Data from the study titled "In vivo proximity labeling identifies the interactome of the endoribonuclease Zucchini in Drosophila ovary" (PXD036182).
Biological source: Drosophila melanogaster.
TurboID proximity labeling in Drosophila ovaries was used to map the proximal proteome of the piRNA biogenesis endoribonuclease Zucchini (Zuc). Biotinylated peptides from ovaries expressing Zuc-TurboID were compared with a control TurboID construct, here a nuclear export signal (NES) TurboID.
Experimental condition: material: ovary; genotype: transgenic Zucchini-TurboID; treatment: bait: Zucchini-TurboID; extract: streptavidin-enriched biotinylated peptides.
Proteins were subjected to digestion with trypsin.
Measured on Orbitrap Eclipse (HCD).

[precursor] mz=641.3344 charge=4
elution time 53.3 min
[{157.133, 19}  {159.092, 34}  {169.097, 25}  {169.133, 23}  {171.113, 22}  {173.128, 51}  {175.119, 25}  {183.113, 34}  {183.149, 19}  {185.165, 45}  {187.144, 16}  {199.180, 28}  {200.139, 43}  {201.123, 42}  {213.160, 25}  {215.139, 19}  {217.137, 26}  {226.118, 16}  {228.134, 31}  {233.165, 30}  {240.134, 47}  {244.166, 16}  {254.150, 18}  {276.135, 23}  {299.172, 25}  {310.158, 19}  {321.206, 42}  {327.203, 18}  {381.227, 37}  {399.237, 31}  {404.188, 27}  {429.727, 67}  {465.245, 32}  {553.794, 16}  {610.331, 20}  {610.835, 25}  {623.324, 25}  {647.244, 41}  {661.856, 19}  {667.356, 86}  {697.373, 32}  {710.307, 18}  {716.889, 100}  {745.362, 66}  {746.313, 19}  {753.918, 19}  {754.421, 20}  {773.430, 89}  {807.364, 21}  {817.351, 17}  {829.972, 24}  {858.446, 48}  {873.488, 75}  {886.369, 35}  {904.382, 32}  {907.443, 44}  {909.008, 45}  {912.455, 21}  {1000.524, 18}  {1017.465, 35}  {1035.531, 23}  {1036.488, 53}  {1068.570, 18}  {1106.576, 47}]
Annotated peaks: {"imm(W)": 159.09, "b2-18": 226.12, "internal NIA": 299.17, "internal LVN": 327.20, "y9^2": 553.79, "y10^2": 610.33, "y10^2 13C": 610.84, "b5": 647.24, "y11^2": 667.36, "y12^2": 716.89, "b6": 746.31, "y13^2": 773.43, "b7": 817.35, "y14^2": 829.97, "y15^2": 873.49, "b8-18": 886.37, "b8": 904.38, "y7": 907.44, "y16^2": 909.01, "b9": 1017.47, "y8": 1035.53, "y9": 1106.58}
What it could be: {"DKDQC[Carbamidomethyl]VASILVNIAKWNSMNKK": "very high, 99%"}
PTMs: carbamidomethylation on C5 | Precursor mass error: -0.4 ppm | Backbone bonds with an ion: 11 of 21 | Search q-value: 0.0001 | Source protein: AT19154p (Scox, Q9VMX4) | Location: 226-247 | Taxon: Drosophila melanogaster | Precursor neutral mass: 2561.308 Da | Order taken from the database: D1-C5, W16-K22